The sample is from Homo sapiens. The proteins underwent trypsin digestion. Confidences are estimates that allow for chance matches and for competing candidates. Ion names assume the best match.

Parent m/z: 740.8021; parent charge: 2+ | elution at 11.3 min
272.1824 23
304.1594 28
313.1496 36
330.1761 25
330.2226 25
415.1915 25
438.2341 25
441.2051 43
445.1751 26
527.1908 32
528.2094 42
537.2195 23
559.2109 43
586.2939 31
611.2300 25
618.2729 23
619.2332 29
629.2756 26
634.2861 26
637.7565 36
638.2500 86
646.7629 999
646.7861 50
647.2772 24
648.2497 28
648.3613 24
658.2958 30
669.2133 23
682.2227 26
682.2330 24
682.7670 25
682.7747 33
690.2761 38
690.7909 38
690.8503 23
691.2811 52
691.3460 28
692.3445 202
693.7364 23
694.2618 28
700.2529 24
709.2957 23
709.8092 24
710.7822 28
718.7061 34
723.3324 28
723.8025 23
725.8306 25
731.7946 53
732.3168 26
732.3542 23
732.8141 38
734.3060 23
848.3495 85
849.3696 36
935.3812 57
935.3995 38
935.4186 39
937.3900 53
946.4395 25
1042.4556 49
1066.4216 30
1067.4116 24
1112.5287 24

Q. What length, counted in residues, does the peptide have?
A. The peptide has 13 residues.

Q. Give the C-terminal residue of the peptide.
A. That is arginine (R).

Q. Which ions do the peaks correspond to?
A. 646.76 y11^2, 638.25 y11-17^2, 848.35 y7, 935.38 y8, 731.79 precursor-18^2, 528.21 b5-18, 690.28 y12^2, 637.76 y11-18^2, 1066.42 y9, 304.16 y2, 445.18 internal SPEM, 647.28 y5, 734.31 y6

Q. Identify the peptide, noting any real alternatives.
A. TSPEMSNSNNDER - very strong